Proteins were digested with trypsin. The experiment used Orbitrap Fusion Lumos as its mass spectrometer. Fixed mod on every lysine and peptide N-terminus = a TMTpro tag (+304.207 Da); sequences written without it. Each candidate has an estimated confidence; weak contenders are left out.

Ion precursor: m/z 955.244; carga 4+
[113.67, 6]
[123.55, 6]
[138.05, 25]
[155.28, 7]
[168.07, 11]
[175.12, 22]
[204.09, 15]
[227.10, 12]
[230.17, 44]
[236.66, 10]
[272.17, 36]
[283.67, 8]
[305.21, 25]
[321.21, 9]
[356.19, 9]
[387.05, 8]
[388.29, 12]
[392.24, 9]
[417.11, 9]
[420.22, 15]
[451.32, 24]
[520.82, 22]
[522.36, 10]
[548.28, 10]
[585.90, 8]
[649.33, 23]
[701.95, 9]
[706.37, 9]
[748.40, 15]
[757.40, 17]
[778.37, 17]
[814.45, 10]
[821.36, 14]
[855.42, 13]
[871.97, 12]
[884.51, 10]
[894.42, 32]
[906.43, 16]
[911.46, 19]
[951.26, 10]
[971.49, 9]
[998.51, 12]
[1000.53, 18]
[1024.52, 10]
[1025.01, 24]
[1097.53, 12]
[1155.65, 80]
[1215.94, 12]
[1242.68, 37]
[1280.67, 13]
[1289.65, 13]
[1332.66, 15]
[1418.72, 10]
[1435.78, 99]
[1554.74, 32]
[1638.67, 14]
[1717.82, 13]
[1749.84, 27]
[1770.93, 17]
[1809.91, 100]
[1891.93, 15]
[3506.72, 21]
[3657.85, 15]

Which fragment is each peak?
y11 (1435.78), b5 (1155.65), b6 (1242.68), cleaved tag (305.21), y7 (649.33), b4++ (520.82), y1 (175.12), y14++ (911.46), y8 (778.37), b12 (1770.93), b9++ (757.40), y9 (906.43), y4 (420.22), b9-H2O++ (748.40), y16++ (1024.52), y6 (548.28), b1 (392.24)

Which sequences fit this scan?
STKDDSPSSLGSPEEEQPKQETGASASR - 0.99

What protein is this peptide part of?
Rho GTPase-activating protein 31 (Arhgap31, A6X8Z5), residues 1231 to 1258.